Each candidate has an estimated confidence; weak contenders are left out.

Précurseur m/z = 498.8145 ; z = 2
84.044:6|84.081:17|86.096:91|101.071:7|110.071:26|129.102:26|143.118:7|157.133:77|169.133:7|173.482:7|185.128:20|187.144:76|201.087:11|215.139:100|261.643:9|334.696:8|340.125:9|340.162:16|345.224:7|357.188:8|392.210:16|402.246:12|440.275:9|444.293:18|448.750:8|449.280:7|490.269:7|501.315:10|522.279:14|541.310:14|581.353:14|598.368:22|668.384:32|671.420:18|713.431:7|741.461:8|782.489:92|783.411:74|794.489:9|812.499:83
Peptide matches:
* AIAERIKPV | 0.99
Mods: none
Calculated monoisotopic mass: 995.6128 Da
Mass error: +1.7 ppm
Bonds covered: 5 of 8
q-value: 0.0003
Protein match: Elongation factor 2 (EEF2, P13639)
Protein's organism: Homo sapiens
Explained peaks: 215.139 (y2) | 782.489 (b7) | 86.096 (imm(L/I)) | 812.499 (y7) | 157.133 (a2) | 185.128 (b2) | 84.081 (imm(K-NH3)) | 541.310 (b5) | 201.087 (AE internal) | 440.275 (b8++) | 794.489 (y7-H2O) | 741.461 (y6) | 357.188 (AER internal) | 84.044 (imm(E-H2O))

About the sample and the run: Species: Homo sapiens. Conditions of this sample: run type: fraction series; strain: SK-N-MC expressing HLA-A*02:01; material: cells; health: Ewing sarcoma; treatment: interferon gamma; dose: 100 IU/mL; time: 24 h; extract: HLA class I peptides (bb7.2 immunoprecipitation); fraction: 4. Protease treatment was omitted before the peptides were measured. The instrument was Orbitrap Fusion, and the fragmentation method was HCD.